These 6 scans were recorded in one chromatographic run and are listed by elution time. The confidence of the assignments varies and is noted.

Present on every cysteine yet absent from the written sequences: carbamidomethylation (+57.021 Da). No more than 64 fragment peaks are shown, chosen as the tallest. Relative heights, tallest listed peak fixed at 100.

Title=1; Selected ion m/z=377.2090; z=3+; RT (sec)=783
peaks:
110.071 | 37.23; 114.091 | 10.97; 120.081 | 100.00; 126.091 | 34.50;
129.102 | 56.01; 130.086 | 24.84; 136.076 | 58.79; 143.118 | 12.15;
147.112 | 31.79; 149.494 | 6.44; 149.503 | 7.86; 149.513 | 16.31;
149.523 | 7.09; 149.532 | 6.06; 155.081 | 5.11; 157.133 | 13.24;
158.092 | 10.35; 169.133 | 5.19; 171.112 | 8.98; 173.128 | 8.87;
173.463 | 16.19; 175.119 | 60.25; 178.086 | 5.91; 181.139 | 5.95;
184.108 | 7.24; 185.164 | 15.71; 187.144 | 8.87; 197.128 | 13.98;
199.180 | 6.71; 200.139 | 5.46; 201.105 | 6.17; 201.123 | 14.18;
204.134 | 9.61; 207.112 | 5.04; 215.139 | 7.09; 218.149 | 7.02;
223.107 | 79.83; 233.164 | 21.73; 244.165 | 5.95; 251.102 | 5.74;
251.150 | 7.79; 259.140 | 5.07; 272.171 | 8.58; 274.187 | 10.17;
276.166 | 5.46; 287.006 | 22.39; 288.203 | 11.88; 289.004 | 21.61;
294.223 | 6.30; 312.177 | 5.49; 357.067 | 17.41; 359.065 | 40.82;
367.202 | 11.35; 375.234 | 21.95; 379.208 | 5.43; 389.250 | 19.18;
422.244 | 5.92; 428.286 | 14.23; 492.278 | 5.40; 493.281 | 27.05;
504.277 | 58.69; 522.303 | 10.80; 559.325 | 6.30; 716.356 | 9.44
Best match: unidentified

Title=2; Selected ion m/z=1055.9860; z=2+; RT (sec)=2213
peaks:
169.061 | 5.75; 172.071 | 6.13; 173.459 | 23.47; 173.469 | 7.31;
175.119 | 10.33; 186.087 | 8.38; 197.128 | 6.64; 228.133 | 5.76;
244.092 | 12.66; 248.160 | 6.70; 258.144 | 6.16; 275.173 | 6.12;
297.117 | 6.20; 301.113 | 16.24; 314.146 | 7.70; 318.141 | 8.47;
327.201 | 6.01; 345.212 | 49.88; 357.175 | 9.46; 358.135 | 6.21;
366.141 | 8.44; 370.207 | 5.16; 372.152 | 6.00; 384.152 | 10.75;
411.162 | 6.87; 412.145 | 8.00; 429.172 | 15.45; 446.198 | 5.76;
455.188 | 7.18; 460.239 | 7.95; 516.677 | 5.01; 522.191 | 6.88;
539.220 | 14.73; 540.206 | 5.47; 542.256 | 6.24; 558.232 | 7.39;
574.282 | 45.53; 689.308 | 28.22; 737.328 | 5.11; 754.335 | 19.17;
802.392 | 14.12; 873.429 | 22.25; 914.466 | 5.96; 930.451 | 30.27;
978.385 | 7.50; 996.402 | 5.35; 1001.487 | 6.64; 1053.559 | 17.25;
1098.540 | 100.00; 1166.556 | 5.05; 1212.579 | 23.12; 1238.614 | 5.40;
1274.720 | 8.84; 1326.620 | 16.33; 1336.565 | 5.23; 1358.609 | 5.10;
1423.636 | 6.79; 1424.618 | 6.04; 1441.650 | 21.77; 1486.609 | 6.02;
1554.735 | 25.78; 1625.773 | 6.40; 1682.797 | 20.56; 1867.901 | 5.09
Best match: not identified

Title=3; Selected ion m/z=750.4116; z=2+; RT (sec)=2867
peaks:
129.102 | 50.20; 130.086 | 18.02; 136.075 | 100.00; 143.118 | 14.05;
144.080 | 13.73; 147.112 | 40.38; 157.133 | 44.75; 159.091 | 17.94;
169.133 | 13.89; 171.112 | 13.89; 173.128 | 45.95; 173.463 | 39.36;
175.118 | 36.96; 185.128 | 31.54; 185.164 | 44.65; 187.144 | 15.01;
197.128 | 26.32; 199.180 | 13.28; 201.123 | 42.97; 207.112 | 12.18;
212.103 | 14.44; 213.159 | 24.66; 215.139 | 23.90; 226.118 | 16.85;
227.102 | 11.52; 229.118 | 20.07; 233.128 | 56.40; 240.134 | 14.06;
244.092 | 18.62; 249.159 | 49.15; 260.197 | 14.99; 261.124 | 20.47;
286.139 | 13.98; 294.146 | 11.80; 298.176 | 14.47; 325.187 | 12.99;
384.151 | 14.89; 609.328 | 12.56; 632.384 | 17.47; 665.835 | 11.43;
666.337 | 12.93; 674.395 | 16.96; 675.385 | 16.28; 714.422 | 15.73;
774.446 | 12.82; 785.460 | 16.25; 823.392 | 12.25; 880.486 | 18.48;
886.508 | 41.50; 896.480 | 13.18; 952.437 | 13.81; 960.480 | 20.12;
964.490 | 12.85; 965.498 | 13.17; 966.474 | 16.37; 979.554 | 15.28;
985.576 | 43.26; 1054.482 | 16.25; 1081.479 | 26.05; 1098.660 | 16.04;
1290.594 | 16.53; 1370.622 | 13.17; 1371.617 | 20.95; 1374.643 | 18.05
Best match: unknown

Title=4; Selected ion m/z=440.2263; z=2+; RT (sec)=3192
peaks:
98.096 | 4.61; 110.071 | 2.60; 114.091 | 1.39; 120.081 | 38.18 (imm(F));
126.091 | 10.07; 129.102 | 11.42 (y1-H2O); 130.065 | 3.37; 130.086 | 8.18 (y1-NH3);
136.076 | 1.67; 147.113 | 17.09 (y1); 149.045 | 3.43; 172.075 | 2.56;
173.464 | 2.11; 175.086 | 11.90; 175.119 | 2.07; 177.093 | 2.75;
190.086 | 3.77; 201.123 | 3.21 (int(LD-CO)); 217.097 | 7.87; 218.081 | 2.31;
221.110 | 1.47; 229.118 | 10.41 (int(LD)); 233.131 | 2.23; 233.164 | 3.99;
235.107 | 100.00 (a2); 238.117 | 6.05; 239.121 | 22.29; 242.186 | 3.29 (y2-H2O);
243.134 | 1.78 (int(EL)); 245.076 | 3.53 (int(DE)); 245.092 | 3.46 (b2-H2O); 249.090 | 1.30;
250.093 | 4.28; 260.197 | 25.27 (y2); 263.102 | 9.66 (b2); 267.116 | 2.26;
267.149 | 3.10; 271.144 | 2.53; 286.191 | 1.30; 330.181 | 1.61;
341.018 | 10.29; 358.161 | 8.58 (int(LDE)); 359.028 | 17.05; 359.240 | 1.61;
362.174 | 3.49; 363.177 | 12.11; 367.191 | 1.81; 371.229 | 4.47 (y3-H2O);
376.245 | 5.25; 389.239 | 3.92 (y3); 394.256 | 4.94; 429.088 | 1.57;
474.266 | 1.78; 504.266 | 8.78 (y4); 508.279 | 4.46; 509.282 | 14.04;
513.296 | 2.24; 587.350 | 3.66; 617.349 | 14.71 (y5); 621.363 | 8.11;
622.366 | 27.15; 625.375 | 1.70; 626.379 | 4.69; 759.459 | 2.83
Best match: DFLDELK
Estimated probability: 0.85
Other contenders: -
Modifications: none | Chemical formula: C40H62N8O14 | Monoisotopic mass: 878.4385 Da | Error: -0.6 ppm | Backbone bonds with an ion: 5 of 6

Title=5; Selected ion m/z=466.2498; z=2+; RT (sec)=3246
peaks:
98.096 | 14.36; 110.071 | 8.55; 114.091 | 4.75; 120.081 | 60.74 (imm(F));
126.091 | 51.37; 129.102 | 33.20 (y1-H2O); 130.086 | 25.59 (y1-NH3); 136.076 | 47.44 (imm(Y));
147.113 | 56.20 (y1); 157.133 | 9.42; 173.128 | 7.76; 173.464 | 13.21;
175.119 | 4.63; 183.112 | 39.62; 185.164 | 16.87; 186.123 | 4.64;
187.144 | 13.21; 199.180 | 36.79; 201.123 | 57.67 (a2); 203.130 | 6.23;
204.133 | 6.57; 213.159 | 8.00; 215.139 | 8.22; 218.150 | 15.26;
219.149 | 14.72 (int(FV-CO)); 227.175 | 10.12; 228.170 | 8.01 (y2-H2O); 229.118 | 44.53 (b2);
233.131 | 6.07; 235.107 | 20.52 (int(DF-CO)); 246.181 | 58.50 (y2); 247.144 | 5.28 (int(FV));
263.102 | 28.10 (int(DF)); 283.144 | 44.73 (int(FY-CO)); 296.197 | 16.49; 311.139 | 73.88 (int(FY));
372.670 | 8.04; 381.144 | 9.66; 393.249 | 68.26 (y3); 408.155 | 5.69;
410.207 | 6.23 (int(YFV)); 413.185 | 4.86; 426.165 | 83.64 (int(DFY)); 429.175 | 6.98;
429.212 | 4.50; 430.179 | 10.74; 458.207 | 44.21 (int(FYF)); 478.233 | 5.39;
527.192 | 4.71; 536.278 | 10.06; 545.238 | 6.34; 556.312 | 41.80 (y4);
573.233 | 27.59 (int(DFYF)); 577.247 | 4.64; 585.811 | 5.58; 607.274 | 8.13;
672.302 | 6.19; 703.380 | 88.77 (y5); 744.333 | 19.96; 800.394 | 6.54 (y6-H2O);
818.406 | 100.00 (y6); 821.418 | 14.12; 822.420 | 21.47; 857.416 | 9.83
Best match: IDFYFVK
Estimated probability: 0.98
Other contenders: -
Modifications: none | Chemical formula: C48H66N8O11 | Monoisotopic mass: 930.4851 Da | Error: -0.1 ppm | Backbone bonds with an ion: 6 of 6
Further peaks fit a co-eluting peptide: ILVTLLHEMEAK (3+, m/z 466.27): 218.15 is y2, 227.18 is b2, 478.23 is y4, 607.27 is y5, 744.33 is y6, 857.42 is y7

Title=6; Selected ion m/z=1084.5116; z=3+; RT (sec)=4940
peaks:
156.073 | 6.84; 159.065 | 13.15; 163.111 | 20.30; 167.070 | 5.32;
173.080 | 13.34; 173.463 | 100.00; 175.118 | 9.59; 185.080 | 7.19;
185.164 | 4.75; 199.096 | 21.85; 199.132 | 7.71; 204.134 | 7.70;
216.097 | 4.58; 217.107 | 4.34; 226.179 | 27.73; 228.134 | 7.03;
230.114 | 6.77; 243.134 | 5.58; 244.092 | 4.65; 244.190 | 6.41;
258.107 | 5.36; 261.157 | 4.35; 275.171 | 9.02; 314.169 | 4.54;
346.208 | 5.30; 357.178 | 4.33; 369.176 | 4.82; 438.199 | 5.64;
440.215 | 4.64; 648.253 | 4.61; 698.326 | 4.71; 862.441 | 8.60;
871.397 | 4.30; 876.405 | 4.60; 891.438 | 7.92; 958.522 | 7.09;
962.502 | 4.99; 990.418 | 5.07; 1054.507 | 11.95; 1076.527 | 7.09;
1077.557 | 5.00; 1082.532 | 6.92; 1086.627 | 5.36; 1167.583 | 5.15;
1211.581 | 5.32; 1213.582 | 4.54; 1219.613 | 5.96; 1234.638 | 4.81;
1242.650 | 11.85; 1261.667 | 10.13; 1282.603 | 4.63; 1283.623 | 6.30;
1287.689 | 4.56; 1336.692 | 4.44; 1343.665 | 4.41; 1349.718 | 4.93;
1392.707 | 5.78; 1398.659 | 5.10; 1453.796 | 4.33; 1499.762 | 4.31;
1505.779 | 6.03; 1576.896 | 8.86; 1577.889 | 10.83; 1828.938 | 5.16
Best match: no reliable match

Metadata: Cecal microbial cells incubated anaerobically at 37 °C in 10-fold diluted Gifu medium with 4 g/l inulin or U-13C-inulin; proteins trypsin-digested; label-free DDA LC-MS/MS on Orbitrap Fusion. For digestion, trypsin was used. Data were collected with HCD fragmentation on Orbitrap Fusion.